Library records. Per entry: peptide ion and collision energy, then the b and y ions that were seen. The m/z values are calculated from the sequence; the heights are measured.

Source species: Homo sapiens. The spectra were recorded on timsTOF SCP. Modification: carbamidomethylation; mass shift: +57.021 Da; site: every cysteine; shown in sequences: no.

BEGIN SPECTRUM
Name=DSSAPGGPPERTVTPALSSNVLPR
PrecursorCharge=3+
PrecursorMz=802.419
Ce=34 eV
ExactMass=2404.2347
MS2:
[272.172,33.9] [y2] / [290.098,62.2] [b3] / [361.135,49.6] [b4] / [484.324,75.6] [y4] / [527.306,67.7] [y10(2+)] /
[572.231,89.7] [b7] / [577.830,87.4] [y11(2+)] / [598.367,100.0] [y5] / [676.826,87.4] [b14(2+)] / [685.399,55.1] [y6] /
[772.431,37.0] [y7] / [885.515,75.6] [y8] / [917.513,61.4] [y17(2+)] / [1023.061,64.6] [y20(2+)] / [1053.605,36.2] [y10] /
[1058.579,67.7] [y21(2+)] / [1154.653,64.6] [y11]
END SPECTRUM

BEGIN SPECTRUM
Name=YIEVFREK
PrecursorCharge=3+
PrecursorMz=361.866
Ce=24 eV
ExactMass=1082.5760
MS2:
[432.257,66.4] [y3] / [469.243,66.4] [b7(2+)] / [579.325,100.0] [y4] / [678.393,71.5] [y5] / [807.436,48.9] [y6] /
[808.435,87.6] [b6]
END SPECTRUM

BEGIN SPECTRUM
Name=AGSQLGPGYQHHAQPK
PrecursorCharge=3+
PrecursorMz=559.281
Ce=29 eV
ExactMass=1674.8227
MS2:
[244.166,23.3] [y2] / [344.156,20.5] [b4] / [443.261,24.1] [y4] / [457.241,24.7] [b5] / [504.754,33.5] [y8(2+)] /
[514.262,24.1] [b6] / [533.265,8.0] [y9(2+)] / [580.320,20.2] [y5] / [581.791,56.2] [y10(2+)] / [610.302,100.0] [y11(2+)] /
[611.315,36.4] [b7] / [652.810,43.5] [b13(2+)] / [666.844,28.4] [y12(2+)] / [717.379,19.6] [y6] / [845.438,20.7] [y7] /
[1008.501,17.6] [y8] / [1065.522,23.6] [y9] / [1162.575,25.9] [y10]
END SPECTRUM

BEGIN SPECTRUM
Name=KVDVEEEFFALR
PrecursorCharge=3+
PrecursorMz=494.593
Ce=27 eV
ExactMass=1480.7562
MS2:
[288.203,56.5] [y2] / [327.192,62.2] [y5(2+)] / [343.198,4.7] [b3] / [359.240,100.0] [y3] / [442.266,30.1] [b4] /
[506.309,37.3] [y4] / [570.290,75.6] [y9(2+)] / [571.309,43.0] [b5] / [653.377,71.0] [y5] / [700.351,91.2] [b6] /
[782.420,30.1] [y6] / [829.394,20.2] [b7] / [911.462,30.1] [y7] / [976.462,44.6] [b8]
END SPECTRUM

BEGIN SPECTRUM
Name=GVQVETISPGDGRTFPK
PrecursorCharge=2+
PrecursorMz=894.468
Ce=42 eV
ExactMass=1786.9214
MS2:
[285.156,100.0] [b3] / [384.224,44.2] [b4] / [492.282,39.8] [y4] / [513.267,22.5] [b5] / [614.314,65.9] [b6] /
[648.383,53.6] [y5] / [705.404,17.4] [y6] / [727.398,61.6] [b7] / [814.430,38.4] [b8] / [877.453,38.4] [y8] /
[911.483,14.5] [b9] / [974.505,62.3] [y9] / [1061.537,46.4] [y10] / [1083.532,8.0] [b11] / [1174.621,52.2] [y11] /
[1404.712,48.6] [y13]
END SPECTRUM

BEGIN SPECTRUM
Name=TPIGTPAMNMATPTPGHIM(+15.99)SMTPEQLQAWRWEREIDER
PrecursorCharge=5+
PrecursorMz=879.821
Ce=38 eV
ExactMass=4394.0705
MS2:
[304.162,73.6] [y2] / [312.192,84.7] [b3] / [369.213,36.2] [b4] / [470.261,45.4] [b5] / [638.351,55.2] [b7] /
[769.391,49.1] [b8] / [837.411,100.0] [y12(2+)] / [883.434,17.2] [b9] / [894.942,66.9] [b18(2+)] / [1014.475,26.4] [b10] /
[1022.503,63.2] [y15(2+)] / [1085.512,31.9] [b11] / [1186.559,31.9] [b12] / [1304.108,39.3] [y20(2+)]
END SPECTRUM

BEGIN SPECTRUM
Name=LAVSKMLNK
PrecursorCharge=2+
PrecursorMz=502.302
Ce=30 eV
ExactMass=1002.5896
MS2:
[284.197,32.0] [b3] / [371.229,31.4] [b4] / [633.375,30.5] [y5] / [720.407,78.2] [y6] / [819.476,100.0] [y7] /
[857.491,22.4] [b8] / [890.513,30.8] [y8]
END SPECTRUM

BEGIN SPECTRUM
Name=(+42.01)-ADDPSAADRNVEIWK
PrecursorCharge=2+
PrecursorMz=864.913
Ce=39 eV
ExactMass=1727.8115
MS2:
[333.192,100.0] [y2] / [344.109,51.1] [b3] / [441.162,55.1] [b4] / [446.276,13.1] [y3] / [575.319,38.6] [y4] /
[599.231,51.1] [b6] / [785.295,38.6] [b8] / [1055.439,15.3] [b10] / [1130.595,30.1] [y9] / [1154.507,20.5] [b11] /
[1283.550,23.3] [b12] / [1396.634,48.3] [b13]
END SPECTRUM

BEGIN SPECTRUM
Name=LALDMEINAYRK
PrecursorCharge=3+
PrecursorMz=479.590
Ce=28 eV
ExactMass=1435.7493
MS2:
[303.214,74.6] [y2] / [382.724,57.0] [y6(2+)] / [466.277,43.6] [y3] / [512.766,70.3] [y8(2+)] / [537.314,40.0] [y4] /
[570.279,100.0] [y9(2+)] / [626.821,87.9] [y10(2+)] / [651.357,33.9] [y5] / [673.323,17.6] [b6] / [764.441,36.4] [y6] /
[893.484,32.1] [y7] / [1139.551,41.8] [y9]
END SPECTRUM

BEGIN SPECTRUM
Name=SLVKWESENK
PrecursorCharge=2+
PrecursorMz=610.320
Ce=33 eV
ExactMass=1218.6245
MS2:
[261.156,56.8] [y2] / [300.192,66.2] [b3] / [390.198,100.0] [y3] / [477.230,54.0] [y4] / [606.273,65.5] [y5] /
[614.366,46.8] [b5] / [743.409,56.1] [b6] / [792.352,92.1] [y6] / [830.441,50.3] [b7] / [920.447,74.1] [y7] /
[959.483,14.4] [b8] / [1019.516,64.7] [y8] / [1073.526,44.6] [b9]
END SPECTRUM

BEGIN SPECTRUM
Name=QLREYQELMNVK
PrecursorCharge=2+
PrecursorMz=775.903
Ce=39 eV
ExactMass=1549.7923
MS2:
[360.224,88.5] [y3] / [491.265,100.0] [y4] / [604.349,34.6] [y5] / [690.357,87.5] [b5] / [733.391,63.5] [y6] /
[818.416,27.9] [b6] / [861.450,56.7] [y7] / [947.458,20.2] [b7] / [1060.542,70.2] [b8]
END SPECTRUM